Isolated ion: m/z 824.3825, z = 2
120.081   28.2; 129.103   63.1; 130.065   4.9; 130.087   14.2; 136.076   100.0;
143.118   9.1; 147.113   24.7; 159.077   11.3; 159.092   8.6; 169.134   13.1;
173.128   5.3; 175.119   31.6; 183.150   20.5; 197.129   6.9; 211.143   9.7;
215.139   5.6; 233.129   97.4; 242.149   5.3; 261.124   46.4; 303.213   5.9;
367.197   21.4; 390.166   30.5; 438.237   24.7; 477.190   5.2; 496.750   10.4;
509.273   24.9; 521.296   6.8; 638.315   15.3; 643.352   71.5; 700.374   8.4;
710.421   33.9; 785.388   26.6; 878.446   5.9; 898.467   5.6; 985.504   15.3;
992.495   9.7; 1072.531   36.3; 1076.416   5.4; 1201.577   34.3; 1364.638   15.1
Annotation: 147.113 -> y1 +K; 367.197 -> y3 +GY; 438.237 -> y4 +A; 509.273 -> y5 +A; 638.315 -> y6 +E; 785.388 -> y7 +F; 898.467 -> y8 +I; 985.504 -> y9 +S; 1072.531 -> y10 +S; 1201.577 -> y11 +E; 1364.638 -> y12 +Y; 129.103 -> y1-H2O; 130.087 -> y1-NH3; 159.077 -> a2; 233.129 -> internal-PY-CO; 261.124 -> internal-PY; 390.166 -> internal-EPY; 120.081 -> F immonium; 136.076 -> Y immonium
Best match: GEPYESSIFEAAGYK
Match probability: 0.99
Modifications: none
Calculated monoisotopic mass: 1646.7464 Da
Bond coverage: 11 of 14

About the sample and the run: The sample was taken from Arabidopsis thaliana. Experimental condition: strain: Col-0; material: roots; treatment: naphthyl acetic acid; dose: 5 µM; time: 3 days after treatment (17 days growth); medium: 0.3x Murashige and Skoog, 1% sucrose, liquid; extract: anti-GFP co-immunoprecipitation of crosslinked microsomes. Proteins were subjected to digestion with trypsin. The peptides were measured on Q Exactive.